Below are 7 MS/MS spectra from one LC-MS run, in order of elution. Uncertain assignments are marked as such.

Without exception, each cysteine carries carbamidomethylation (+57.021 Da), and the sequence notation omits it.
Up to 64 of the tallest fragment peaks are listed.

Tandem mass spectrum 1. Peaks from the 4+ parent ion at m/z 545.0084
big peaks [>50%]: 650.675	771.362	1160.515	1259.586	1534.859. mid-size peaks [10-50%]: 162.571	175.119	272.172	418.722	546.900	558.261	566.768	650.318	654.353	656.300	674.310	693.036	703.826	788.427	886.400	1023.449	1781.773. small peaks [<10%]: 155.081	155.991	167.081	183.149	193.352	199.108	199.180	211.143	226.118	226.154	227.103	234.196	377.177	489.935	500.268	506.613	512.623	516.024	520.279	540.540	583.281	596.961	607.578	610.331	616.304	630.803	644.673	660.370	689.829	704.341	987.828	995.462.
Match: DRGEGGTVNHHVFPEGSEPR (confidence 0.90)
Formula: C91H137N31O32
Calculated mass: 2176.0046 Da
Share of listed intensity explained: 47%
Backbone bonds with an ion: 8 of 19
From protein: Ubiquitin thioesterase (LOC113105833, A0A6P6PMZ4)
Annotated peaks: 175.119 y1; 199.108 internal PE-CO; 227.103 internal PE; 272.172 y2; 377.177 y7-H2O^2; 656.300 y6-H2O; 674.310 y6; 703.826 b13^2; 771.362 y7; 886.400 b9; 995.462 a10; 1023.449 b10; 1160.515 b11; 1259.586 b12

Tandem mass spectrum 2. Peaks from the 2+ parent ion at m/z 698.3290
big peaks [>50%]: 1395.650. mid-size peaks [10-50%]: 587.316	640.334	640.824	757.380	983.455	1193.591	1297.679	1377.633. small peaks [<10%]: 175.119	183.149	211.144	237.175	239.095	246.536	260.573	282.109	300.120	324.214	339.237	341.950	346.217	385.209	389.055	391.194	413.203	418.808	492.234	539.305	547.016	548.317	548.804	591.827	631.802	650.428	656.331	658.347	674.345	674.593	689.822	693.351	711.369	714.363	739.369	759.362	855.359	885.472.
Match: DSPIKTS[Phospho]PVSER (confidence 0.65) / DSPIKT[Phospho]SPVSER (confidence 0.35)
The fragments leave the site open.
Annotated peaks (top candidate): 175.119 y1; 183.149 internal PI-CO; 211.144 internal PI; 282.109 b3-H2O; 300.120 b3; 339.237 internal PIK; 385.209 a4; 391.194 y3; 413.203 b4; 492.234 y8^2; 548.317 y10-H3PO4^2; 587.316 y5; 591.827 y11-H3PO4^2; 640.824 y11^2; 656.331 y6-H3PO4; 689.822 parent-NH3^2; 711.369 b7-H3PO4; 757.380 y7-H3PO4; 855.359 y7; 885.472 y8-H3PO4; 983.455 y8; 1193.591 y10; 1395.650 parent

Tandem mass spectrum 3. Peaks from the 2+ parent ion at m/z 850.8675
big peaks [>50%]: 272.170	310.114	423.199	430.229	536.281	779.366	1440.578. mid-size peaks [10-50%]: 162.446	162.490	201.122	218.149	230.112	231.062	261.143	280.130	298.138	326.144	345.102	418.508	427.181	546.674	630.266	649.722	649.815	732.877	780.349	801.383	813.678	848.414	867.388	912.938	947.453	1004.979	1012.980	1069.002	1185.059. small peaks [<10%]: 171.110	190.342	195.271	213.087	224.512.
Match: DGHIIN[Deamidated]ESTQNDDLE (confidence 0.55) / DGHIINESTQN[Deamidated]DDLE (confidence 0.20) / other (confidence 0.25)
The fragments leave the site open.
Annotated peaks (top candidate): 261.143 y2; 310.114 b3; 345.102 internal NDD; 423.199 b4; 536.281 b5; 780.349 b7; 867.388 b8; 1440.578 b13

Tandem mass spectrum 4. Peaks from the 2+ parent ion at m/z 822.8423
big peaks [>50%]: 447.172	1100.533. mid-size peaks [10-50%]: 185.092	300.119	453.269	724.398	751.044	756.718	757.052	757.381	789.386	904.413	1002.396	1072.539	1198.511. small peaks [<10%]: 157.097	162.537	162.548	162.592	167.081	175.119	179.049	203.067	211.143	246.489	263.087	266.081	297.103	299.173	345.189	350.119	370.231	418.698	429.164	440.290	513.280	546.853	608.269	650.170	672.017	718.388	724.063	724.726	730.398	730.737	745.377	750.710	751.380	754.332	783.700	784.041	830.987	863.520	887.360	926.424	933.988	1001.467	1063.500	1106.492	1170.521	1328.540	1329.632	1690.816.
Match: STRVS[Phospho]FEDPVPSDE (confidence 0.90) / S[Phospho]TRVSFEDPVPSDE (confidence 0.05)
The fragments leave the site open.
Formula: C66H102N17O30P
Calculated mass: 1643.6716 Da
Share of listed intensity explained: 63%
Backbone bonds with an ion: 6 of 13
From protein: Syntaxin-binding protein 1 (stxbp1a, A0A6P6IWW0)
Annotated peaks (top candidate): 157.097 internal PS-CO; 167.081 internal PS-H2O; 185.092 internal PS; 203.067 internal SD; 263.087 y2; 300.119 internal PSD; 345.189 b3; 350.119 y3; 429.164 y4-H2O; 447.172 y4; 513.280 b5-H3PO4; 789.386 b7-H3PO4; 887.360 b7; 904.413 b8-H3PO4; 1001.467 b9-H3PO4; 1002.396 b8; 1100.533 b10-H3PO4; 1170.521 a10; 1198.511 b10

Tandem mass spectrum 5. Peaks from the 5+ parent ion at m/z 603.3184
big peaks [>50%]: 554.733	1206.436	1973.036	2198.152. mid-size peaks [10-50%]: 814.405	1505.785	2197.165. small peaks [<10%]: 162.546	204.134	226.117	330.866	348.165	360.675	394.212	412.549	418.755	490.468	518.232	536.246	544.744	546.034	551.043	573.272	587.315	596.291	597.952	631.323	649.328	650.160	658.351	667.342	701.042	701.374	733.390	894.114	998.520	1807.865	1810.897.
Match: EVHTSLFPQPVRDTPERYDTAIAALGK picked at isotope +1 (confidence 0.60) / other (confidence 0.40)
Annotated peaks: 204.134 y2; 226.117 internal PQ; 348.165 b3-H2O; 536.246 b5-H2O; 649.328 b6-H2O; 658.351 y18^3; 667.342 b6; 701.042 y19^3; 701.374 y19^3 isotope; 733.390 y20^3; 814.405 b7; 1505.785 y14; 1973.036 y18; 2198.152 y20

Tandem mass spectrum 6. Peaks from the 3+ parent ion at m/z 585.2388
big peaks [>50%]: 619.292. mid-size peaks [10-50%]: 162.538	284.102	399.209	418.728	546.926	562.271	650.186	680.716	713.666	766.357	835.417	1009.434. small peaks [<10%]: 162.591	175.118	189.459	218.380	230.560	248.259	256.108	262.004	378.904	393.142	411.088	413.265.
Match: IS[Phospho]WYDNEFGYSHR (confidence 0.90) / ISWY[Phospho]DNEFGYSHR (confidence 0.10)
The fragments leave the site open.
Formula: C77H101N20O26P
Calculated mass: 1752.6934 Da
Share of listed intensity explained: 49%
Backbone bonds with an ion: 5 of 12
Annotated peaks (top candidate): 175.118 y1; 393.142 internal YDN; 399.209 y3; 562.271 y4; 619.292 y5; 766.357 y6

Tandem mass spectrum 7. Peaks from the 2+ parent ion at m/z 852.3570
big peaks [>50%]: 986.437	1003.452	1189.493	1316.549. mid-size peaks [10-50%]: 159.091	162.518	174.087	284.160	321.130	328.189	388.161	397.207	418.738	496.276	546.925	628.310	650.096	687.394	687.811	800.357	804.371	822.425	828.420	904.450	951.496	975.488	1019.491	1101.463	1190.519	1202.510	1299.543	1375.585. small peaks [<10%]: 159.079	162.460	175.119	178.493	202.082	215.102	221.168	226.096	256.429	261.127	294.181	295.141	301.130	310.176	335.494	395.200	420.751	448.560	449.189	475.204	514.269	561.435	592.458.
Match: NSWNTDWGDNGYFK (confidence 0.99)
Formula: C77H98N20O25
Calculated mass: 1702.7012 Da
Share of listed intensity explained: 30%
Backbone bonds with an ion: 9 of 13
Annotated peaks: 159.091 immonium W; 174.087 a2; 202.082 b2; 294.181 y2; 388.161 b3; 514.269 y4; 628.310 y5; 800.357 y7; 986.437 y8; 1101.463 y9; 1202.510 y10; 1316.549 y11

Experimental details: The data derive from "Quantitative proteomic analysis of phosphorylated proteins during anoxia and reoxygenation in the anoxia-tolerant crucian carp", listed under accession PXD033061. The sample analysed here came from Carassius carassius. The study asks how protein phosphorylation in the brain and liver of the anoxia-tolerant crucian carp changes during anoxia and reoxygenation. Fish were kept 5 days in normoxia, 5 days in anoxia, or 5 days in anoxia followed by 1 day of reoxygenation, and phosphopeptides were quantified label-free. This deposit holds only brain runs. Sample details: material: brain; extract: phosphopeptides (TiO2 enrichment). Digestion enzyme: trypsin. Measurements were performed with Q Exactive as the instrument.